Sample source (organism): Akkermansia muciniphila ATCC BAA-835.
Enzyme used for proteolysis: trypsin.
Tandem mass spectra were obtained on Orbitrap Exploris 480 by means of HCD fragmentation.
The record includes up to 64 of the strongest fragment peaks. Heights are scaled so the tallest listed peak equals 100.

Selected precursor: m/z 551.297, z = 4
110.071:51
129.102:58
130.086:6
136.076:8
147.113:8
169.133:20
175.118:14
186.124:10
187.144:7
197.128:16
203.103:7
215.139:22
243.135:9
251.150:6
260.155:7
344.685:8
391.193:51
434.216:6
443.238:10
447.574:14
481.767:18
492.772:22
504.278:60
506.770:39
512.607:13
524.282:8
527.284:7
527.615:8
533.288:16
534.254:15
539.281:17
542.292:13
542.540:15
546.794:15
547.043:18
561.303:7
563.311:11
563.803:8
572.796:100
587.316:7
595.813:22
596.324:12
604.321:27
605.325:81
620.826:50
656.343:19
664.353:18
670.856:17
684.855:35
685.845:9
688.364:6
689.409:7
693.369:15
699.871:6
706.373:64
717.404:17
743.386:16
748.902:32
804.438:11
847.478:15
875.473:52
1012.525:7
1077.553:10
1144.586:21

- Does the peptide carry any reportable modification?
  No modification to report.

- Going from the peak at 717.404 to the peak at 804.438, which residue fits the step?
  Here the gap is 87.034, a match for serine (S) with its residue mass of 87.032.

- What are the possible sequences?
  YRNIGISAHIDAGKTTLSER [0.99]

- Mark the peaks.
  imm H at 110.071, imm Y at 136.076, y1 at 175.118, GK internal at 186.124, TL-CO internal at 187.144, TL-H2O internal at 197.128, TT internal at 203.103, TL internal at 215.139, HI internal at 251.150, y6-H2O²⁺ at 344.685, y3 at 391.193, b3 at 434.216, y12³⁺ at 443.238, y9²⁺ at 481.767, y4 at 504.278, b9²⁺ at 506.770, b15³⁺ at 533.288, y10²⁺ at 539.281, p-H2O⁴⁺ at 546.794, p-NH3⁴⁺ at 547.043, b10²⁺ at 563.311, y5-H2O at 587.316, b5 at 604.321, y5 at 605.325, b11²⁺ at 620.826, b12²⁺ at 656.343, y12²⁺ at 664.353, b13²⁺ at 684.855, y6-H2O at 688.364, a6 at 689.409, y13²⁺ at 699.871, y6 at 706.373, b6 at 717.404, y14²⁺ at 743.386, b14²⁺ at 748.902, b7 at 804.438, a8 at 847.478, b8 at 875.473, b9 at 1012.525, y10 at 1077.553

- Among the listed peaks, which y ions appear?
  y1, y3, y4, y5, y6, y9, y10, y12, y13 and y14.

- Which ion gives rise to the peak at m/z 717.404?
  The peak at m/z 717.404 is b6: the first 6 residues (YRNIGI), charge 1+.

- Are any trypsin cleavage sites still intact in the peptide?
  The missed-cleavage count is 2, with no cut after R2 and K14.